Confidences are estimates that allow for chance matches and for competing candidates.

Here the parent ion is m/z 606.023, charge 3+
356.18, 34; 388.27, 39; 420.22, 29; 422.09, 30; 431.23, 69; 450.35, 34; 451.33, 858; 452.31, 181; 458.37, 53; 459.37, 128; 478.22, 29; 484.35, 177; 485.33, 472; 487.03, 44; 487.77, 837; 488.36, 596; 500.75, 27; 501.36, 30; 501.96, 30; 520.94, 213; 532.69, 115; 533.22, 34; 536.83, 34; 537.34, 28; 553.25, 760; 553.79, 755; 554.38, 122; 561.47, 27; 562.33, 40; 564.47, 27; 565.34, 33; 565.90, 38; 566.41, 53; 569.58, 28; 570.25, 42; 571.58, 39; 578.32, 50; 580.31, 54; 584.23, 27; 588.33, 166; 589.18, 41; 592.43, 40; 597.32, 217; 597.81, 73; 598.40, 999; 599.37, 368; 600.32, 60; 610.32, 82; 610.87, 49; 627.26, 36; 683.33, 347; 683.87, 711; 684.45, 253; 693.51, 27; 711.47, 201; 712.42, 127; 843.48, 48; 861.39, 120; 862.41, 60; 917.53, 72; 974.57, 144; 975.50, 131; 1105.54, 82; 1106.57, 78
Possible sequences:
- (tmtpro)-LAAADDLMLFK(tmtpro)	0.99
Modifications: a TMTpro tag on the N-terminus and a TMTpro tag on K11
Chemical formula: C71[13C]14H140N14[15N]4O22S
Intensity explained: 52%
Bonds covered: 5 of 10
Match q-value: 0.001
Measured neutral mass: 1815.047 Da
Specificity: one end was not made by the enzyme
Order not shown by the fragments: L1-D6
Identified fragments:
| m/z | ion |
|---|---|
| 431.23 | b6++ |
| 451.33 | y1 |
| 452.31 | y1 isotope |
| 487.77 | b7++ |
| 553.25 | b8++ |
| 598.40 | y2 |
| 599.37 | y2 isotope |
| 610.32 | b9++ |
| 683.87 | b10++ |
| 693.51 | y3-H2O |
| 711.47 | y3 |
| 843.48 | b6-H2O |
| 861.39 | b6 |
| 862.41 | b6 isotope |
| 974.57 | b7 |
| 1105.54 | b8 |

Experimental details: Species: Streptomyces formicae. Experimental condition: material: whole-cell biomass; medium: SFM agar; time: 5 days growth. For digestion, trypsin was used. Which instrument and fragmentation? Orbitrap Eclipse and CID. Low-resolution MS/MS; allow 0.5 m/z on fragment masses.